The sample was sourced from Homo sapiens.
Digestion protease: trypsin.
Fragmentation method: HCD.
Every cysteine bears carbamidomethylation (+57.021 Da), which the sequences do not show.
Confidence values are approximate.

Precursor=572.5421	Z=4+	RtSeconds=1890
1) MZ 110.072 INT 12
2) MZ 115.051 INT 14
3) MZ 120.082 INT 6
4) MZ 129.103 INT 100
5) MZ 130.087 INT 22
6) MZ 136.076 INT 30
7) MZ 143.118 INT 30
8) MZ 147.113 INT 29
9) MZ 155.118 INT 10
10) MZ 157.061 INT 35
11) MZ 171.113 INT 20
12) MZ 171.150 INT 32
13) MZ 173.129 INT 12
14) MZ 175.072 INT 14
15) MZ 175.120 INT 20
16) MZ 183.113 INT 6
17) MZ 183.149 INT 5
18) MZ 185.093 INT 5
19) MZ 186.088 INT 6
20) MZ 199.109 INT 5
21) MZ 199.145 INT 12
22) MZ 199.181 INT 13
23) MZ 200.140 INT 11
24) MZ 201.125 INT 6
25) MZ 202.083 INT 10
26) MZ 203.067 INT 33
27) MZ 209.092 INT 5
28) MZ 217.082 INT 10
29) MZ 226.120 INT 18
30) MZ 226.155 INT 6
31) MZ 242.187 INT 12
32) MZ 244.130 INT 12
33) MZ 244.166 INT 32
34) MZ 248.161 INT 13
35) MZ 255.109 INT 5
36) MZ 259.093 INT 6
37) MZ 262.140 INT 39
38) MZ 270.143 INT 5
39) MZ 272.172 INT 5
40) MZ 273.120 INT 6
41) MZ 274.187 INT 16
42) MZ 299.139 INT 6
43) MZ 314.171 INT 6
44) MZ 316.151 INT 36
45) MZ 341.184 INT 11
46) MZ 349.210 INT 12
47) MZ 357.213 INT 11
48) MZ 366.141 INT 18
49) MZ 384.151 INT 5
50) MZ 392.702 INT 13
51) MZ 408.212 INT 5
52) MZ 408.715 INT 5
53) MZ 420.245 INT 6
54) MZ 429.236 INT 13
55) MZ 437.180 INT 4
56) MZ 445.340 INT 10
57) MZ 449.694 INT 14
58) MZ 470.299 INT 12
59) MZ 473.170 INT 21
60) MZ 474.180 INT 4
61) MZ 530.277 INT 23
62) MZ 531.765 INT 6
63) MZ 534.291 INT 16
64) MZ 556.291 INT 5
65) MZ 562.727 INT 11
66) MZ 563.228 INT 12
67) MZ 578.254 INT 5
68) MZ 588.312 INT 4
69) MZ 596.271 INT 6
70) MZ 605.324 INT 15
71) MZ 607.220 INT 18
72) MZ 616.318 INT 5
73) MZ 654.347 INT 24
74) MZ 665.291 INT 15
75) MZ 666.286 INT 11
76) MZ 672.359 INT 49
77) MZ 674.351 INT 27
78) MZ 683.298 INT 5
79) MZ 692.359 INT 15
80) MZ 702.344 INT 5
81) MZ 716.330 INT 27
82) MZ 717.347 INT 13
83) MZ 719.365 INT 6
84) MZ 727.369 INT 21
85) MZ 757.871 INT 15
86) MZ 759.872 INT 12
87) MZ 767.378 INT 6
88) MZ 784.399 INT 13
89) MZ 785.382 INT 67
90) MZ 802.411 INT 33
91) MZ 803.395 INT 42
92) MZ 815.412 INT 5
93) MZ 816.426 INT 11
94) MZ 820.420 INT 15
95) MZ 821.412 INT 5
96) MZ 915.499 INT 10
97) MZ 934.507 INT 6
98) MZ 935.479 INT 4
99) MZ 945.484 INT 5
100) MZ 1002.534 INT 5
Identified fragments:
ion	m/z
y1-18	129.10
b6	672.36
y8-17	803.40
b3	316.15
y8-18	802.41
b2	203.07
y1	147.11
y7-18	674.35
b6-18	654.35
y1-17	130.09
y5	534.29
y6	605.32
y8	820.42
y7	692.36
a2	175.07
y2	248.16
b4	429.24
y3	349.21
y15^2	759.87
int DILK	470.30
int KDP	341.18
int LKD	357.21
y9-18	915.50
int PPSEAN	596.27
y4	420.25
int ANS	273.12
int ANS-18	255.11
y10-18	1002.53
y14-18^2	702.34
b9-18	935.48
Candidates:
  SDILKDPPSEANSIQSANATTK [confident]
Matched intensity: 40%
Source protein: RING1 and YY1-binding protein (RYBP, Q8N488)
Protein positions: 115-136
Taxon: Homo sapiens
Residues the ladder does not order: S1-D2, K5-D6, P8-I14